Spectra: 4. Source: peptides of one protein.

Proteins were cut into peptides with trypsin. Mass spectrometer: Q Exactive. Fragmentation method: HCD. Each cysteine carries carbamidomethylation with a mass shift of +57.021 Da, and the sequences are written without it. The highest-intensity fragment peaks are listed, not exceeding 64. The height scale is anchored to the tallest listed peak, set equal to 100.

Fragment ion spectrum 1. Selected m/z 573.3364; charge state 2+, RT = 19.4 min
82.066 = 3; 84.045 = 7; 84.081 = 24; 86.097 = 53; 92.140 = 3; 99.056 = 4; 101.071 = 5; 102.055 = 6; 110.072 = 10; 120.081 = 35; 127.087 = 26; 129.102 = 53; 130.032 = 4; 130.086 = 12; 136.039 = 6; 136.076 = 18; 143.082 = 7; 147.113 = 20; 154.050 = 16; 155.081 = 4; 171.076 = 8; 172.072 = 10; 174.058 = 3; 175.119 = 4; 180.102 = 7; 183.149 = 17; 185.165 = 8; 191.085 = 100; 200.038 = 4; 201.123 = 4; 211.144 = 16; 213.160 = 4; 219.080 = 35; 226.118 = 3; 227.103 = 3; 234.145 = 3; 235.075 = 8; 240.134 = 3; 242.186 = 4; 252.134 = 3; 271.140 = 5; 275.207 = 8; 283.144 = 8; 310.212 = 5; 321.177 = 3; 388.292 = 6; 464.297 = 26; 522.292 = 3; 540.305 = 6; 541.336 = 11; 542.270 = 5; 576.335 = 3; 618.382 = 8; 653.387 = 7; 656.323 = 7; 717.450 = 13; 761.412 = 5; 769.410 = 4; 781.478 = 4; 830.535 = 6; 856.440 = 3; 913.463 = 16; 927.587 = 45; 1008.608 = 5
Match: M[+15.9949]APLVTELKK [high, 99%]
Peak identities:
  84.045 imm. E-H2O
  84.081 imm. K-NH3
  86.097 imm. L/I
  102.055 imm. E
  129.102 y1-H2O
  130.086 y1-NH3
  147.113 y1
  155.081 b2-CH4SO
  183.149 int PL-CO
  185.165 int LV-CO
  191.085 a2
  201.123 int VT
  211.144 int PL
  213.160 int LV
  219.080 b2
  242.186 int LK
  252.134 b3-CH4SO
  275.207 y2
  310.212 int PLV
  388.292 y3
  464.297 y8++
  540.305 int PLVTE
  541.336 precursor-CH4SO++
  618.382 y5
  653.387 int PLVTEL
  717.450 y6
  830.535 y7
  927.587 y8

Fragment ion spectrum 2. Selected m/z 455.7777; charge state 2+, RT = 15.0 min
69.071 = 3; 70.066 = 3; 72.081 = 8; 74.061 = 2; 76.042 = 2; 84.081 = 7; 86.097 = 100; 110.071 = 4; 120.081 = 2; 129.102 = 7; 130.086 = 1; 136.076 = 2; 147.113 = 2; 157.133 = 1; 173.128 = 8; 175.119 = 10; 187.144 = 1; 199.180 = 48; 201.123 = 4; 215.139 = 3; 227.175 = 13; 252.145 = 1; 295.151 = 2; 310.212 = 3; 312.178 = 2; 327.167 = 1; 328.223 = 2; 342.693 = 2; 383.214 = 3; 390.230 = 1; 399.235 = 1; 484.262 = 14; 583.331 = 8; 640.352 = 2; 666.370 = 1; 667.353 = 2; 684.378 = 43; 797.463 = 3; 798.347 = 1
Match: IITVTAHR [high, 99%]
Peak identities:
  72.081 imm. V
  74.061 imm. T
  86.097 imm. L/I
  110.071 imm. H
  173.128 int TV-CO
  175.119 y1
  187.144 int IT-CO
  199.180 a2
  201.123 int TV
  215.139 int IT
  227.175 b2
  295.151 y2-NH3
  310.212 b3-H2O
  312.178 y2
  328.223 b3
  342.693 y6++
  383.214 y3
  390.230 y7-H2O++
  399.235 y7++
  484.262 y4
  583.331 y5
  666.370 y6-H2O
  667.353 y6-NH3
  684.378 y6
  797.463 y7

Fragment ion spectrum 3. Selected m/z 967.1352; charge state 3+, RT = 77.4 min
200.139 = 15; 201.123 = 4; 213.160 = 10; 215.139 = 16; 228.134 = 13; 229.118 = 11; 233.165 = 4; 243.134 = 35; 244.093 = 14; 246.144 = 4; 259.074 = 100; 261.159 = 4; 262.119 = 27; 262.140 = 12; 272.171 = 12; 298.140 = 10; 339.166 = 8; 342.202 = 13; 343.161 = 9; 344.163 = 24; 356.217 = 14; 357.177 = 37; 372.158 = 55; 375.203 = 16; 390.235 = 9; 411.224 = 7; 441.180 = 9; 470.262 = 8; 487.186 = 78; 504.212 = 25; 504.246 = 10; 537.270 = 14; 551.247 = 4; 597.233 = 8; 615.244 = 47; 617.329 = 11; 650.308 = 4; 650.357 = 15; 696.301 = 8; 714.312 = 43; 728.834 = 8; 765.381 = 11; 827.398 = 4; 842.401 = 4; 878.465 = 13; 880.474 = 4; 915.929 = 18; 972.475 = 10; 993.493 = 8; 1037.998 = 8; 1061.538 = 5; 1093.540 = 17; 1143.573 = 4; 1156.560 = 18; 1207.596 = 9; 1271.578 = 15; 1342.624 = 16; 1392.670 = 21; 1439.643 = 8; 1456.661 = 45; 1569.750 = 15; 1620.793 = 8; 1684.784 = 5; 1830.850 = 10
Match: [-17.0265]-QM[+15.9949]LDQVLEIFNINADYDLDIM[+15.9949]KDK [high, 99%]
Peak identities:
  200.139 int QV-CO
  201.123 int LD-CO
  213.160 int VL
  215.139 int LE-CO
  228.134 int QV
  229.118 int LD
  233.165 int IF-CO
  243.134 int LE
  244.093 int DQ
  259.074 b2
  261.159 int IF
  262.119 int FN
  262.140 y2
  342.202 int VLE
  343.161 int DQV
  344.163 a3
  356.217 int LEI
  357.177 int LDQ
  372.158 b3
  375.203 int IFN
  390.235 y3
  470.262 int QVLE
  487.186 b4
  504.212 int M[+15.9949]LDQ
  504.246 int EIFN
  537.270 y4
  551.247 b5-CH4SO
  597.233 b5-H2O
  615.244 b5
  650.357 y5
  696.301 b6-H2O
  714.312 b6
  728.834 y12++
  765.381 y6
  827.398 b7
  842.401 y14++
  878.465 y7
  915.929 y15++
  972.475 y16++
  993.493 y8
  1061.538 y18-CH4SO++
  1093.540 y18++
  1156.560 y9
  1271.578 y10
  1342.624 y11
  1392.670 y12-CH4SO
  1439.643 y12-NH3
  1456.661 y12
  1569.750 y13
  1830.850 y15

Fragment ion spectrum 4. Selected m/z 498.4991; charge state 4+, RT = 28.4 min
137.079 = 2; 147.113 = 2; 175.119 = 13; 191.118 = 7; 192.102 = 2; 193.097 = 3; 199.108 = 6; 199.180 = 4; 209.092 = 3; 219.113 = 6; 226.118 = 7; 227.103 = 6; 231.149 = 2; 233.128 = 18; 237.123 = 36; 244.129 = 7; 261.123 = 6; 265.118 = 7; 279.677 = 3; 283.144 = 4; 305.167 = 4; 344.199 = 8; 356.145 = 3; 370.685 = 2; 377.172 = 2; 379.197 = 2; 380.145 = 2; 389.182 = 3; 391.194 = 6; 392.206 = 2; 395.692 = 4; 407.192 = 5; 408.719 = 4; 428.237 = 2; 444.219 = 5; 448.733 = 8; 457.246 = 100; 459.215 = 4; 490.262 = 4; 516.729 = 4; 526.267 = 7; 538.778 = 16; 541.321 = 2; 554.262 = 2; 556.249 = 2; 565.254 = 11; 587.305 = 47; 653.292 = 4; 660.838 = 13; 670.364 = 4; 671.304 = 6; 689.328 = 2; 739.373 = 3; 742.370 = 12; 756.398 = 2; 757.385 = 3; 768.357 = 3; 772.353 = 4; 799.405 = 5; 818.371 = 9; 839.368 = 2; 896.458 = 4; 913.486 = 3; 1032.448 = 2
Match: TYDKYFPYPEEINRR [high, 99%]
Peak identities:
  175.119 y1
  199.108 int PE-CO
  209.092 int PE-H2O
  227.103 int PE
  233.128 int PY-CO
  237.123 a2
  244.129 int DK
  261.123 int PY
  265.118 b2
  279.677 y4++
  305.167 y7+++
  344.199 y5++
  356.145 int PEE
  380.145 b3
  407.192 int YDK
  408.719 y6++
  428.237 y3-NH3
  448.733 y7-NH3++
  457.246 y7++
  538.778 y8++
  541.321 y4-NH3
  554.262 int DKYF
  587.305 y9++
  653.292 b5-H2O
  660.838 y10++
  670.364 y5-NH3
  671.304 b5
  739.373 int PEEINR
  742.370 y11++
  799.405 y6-NH3
  818.371 b6
  896.458 y7-NH3
  913.486 y7

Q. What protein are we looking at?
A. UDP-N-acetylglucosamine 2-epimerase (non-hydrolyzing) (Cthe_2601, A3DIM2, Acetivibrio thermocellus).

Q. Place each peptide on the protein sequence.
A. MAPLVTELKK (19-28), QMLDQVLEIFNINADYDLDIMKDK (44-67), TYDKYFPYPEEINRR (125-139), IITVTAHR (204-211).

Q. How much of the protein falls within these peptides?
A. covered=57; length=384 residues; coverage=15%